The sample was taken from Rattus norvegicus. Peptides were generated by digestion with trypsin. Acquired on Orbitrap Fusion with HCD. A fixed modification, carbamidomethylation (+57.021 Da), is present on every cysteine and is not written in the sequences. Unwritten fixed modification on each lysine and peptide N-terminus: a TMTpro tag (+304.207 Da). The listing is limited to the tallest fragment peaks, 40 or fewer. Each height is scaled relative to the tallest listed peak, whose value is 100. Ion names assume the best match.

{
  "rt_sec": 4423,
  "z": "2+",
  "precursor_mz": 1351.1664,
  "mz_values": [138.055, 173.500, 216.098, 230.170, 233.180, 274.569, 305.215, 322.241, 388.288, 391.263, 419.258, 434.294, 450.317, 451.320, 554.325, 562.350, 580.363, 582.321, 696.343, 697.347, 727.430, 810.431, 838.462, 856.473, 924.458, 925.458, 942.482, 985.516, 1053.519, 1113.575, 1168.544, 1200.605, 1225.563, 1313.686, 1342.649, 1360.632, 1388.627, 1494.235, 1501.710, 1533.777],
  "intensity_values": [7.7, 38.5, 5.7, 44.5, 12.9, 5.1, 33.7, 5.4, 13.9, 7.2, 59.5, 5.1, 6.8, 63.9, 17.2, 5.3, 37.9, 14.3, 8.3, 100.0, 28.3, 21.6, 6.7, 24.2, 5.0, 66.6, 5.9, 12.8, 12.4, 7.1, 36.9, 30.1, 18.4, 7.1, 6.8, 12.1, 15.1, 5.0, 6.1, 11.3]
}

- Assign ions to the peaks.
  - y1 +K, 451.320
- y2 +E, 580.363
- y3 +F, 727.430
- y4 +E, 856.473
- y5 +E, 985.516
- y6 +Q, 1113.575
- y7 +S, 1200.605
- y8 +I, 1313.686
- y10 +GY, 1533.777
- b1 +N, 419.258
- b2 +Y, 582.321
- b3 +D, 697.347
- b4 +L, 810.431
- b5 +D, 925.458
- b6 +Q, 1053.519
- b7 +D, 1168.544
- b8 +G, 1225.563
- b9 +Y, 1388.627
- b10 +I, 1501.710
- y1-NH3, 434.294
- y2-H2O, 562.350
- y4-H2O, 838.462
- a1, 391.263
- a2, 554.325
- a9, 1360.632
- precursor-NH3²⁺, 1342.649
- SQ internal, 216.098
- tag ion, 305.215

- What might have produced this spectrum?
  NYDLDQDGYISQEEFEK 0.90